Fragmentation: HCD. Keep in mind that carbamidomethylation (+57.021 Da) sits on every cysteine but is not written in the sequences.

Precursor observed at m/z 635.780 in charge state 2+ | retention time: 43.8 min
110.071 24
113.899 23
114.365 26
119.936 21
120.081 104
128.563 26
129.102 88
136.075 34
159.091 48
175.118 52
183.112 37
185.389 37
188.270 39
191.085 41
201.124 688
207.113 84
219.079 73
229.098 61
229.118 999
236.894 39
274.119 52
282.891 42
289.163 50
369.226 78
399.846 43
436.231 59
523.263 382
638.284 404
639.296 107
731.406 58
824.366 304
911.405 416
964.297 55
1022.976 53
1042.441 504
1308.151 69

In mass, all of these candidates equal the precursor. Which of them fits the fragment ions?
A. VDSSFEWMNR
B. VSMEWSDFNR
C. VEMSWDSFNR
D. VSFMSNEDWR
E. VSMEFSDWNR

The answer is C. b and y ions matched in the spectrum: 2 for A, 5 for B, 9 for C, 1 for D and 3 for E.

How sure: 0.99
Fragment assignments: 175.118 is y1, 289.163 is y2, 436.231 is y3, 523.263 is y4, 638.284 is y5, 824.366 is y6, 911.405 is y7, 1042.441 is y8, 229.118 is b2, 201.124 is a2, 191.085 is int MS-CO, 219.079 is int MS, 274.119 is int SW, 120.081 is immonium F, 159.091 is immonium W